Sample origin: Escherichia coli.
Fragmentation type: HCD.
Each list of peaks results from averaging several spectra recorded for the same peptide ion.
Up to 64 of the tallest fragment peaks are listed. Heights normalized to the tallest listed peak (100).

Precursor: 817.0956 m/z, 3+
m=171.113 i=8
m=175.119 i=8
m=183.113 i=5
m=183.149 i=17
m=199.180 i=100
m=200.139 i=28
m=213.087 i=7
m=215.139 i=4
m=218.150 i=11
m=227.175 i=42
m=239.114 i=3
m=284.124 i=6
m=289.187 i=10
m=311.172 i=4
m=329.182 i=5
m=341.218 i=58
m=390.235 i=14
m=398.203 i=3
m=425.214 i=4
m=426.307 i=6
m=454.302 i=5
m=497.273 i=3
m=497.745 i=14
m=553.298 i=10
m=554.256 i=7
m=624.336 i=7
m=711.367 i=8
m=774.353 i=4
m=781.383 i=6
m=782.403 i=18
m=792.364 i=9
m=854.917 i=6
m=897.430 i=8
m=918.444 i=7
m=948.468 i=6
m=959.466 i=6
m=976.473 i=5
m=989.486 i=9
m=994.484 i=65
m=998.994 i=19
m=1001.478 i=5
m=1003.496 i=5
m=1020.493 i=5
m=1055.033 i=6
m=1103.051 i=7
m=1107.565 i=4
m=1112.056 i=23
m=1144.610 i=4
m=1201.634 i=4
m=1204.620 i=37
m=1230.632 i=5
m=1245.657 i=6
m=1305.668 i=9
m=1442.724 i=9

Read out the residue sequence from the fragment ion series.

The precursor sits at m/z 817.0956 with charge 3+, so the neutral mass is 2448.265 Da.

y ladder (C-terminus first), start = water + proton (19.018):
y2 218.150: +199.132 = perhaps A + K (order unknown)
y3 289.187: +71.037 = A
y4 390.235: +101.048 = T
y5 553.298: +163.063 = Y
y6 624.336: +71.038 = A
y7 711.367: +87.031 = S
y8 782.403: +71.036 = A
y9 897.430: +115.027 = D
y10 994.484: +97.054 = P
y11 1107.565: +113.081 = L/I
y12 1204.620: +97.055 = P
y13 1305.668: +101.048 = T
y14 1442.724: +137.056 = H
What remains between the final y ion and the whole peptide (MH+)? 1006.55 = a stretch of undetermined residues

Stepping through the b ions from the N-terminus, beginning from a proton (1.007):
b2 227.175: +226.168 = a gap consistent with L/I + L/I
b3 341.218: +114.043 = N
b4 454.302: +113.084 = L/I
b? 1144.610: +690.308 = a stretch of undetermined residues
b? 1245.657: +101.047 = T

Joining the ladders at b 454.302 and y 1442.724: 553.25 = a stretch of undetermined residues

So far the sequence reads [gap 226.168]NL[gap 553.25]HTPLPDASAYTA[gap 199.132], with masses in place of the unread parts. Each L may be isoleucine.

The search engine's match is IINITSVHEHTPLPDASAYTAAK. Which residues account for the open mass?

The gap of 226.168 is II, calculated 226.168.
The gap of 553.25 is TSVHE, calculated 553.250.
The gap of 199.132 is AK, calculated 199.132.
The whole peptide comes to 2448.265 Da, against 2448.265 measured.

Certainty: 99%
Labelled peaks:
199.180 a2
994.484 y10
341.218 b3
227.175 b2
1204.620 y12
200.139 y2-18
1112.056 y21^2
782.403 y8
497.745 y10^2
390.235 y4
218.150 y2
553.298 y5
289.187 y3
1305.668 y13
1442.724 y14
989.486 y19-18^2
711.367 y7
897.430 y9
1103.051 y21-18^2
624.336 y6
213.087 internal-PD
854.917 y16^2
1055.033 y20^2
426.307 a4
284.124 internal-PDA
1245.657 b11
329.182 internal-NIT
454.302 b4
976.473 y10-18
215.139 internal-IT
1107.565 y11
1144.610 b10
425.214 internal-TSVH
311.172 internal-NIT-18
239.114 internal-HT